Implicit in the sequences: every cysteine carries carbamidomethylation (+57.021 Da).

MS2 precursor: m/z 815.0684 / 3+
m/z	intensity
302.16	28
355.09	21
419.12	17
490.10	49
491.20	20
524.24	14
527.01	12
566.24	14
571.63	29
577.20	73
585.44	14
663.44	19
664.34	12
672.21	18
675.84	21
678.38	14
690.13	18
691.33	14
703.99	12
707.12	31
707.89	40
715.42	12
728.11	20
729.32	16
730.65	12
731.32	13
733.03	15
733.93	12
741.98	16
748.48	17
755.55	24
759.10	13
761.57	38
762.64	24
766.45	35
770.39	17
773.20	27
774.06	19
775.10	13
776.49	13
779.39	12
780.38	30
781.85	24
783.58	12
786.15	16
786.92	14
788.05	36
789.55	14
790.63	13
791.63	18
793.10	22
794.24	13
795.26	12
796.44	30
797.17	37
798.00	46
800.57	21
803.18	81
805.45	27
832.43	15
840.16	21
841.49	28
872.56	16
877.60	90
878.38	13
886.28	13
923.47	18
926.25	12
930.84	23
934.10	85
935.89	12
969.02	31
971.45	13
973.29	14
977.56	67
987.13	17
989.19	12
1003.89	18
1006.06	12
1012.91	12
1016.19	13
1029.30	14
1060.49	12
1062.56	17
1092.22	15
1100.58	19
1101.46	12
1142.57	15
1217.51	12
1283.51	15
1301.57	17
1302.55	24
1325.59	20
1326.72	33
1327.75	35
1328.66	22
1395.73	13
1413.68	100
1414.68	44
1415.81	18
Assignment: ENLDLSDLNSSLPAAAAALSAEDR (confident, 99%)
Modifications: none
Elemental formula: C101H167N29O41
Intensity explained: 24%
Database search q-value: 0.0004
Measured neutral mass: 2442.183 Da
Peak annotations: 419.12 = y3; 490.10 = y4; 491.20 = y4 isotope; 577.20 = y5; 690.13 = y6; 715.42 = y15^2+; 761.57 = y7; 762.64 = y7 isotope; 832.43 = y8; 877.60 = b18^2+; 934.10 = b19^2+; 977.56 = b20^2+; 1012.91 = b21^2+; 1100.58 = y22^2+; 1142.57 = y12; 1301.57 = b12

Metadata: Digestion: trypsin. Fragment ions were generated by CID. MS2 resolution: low (0.5 m/z tolerance).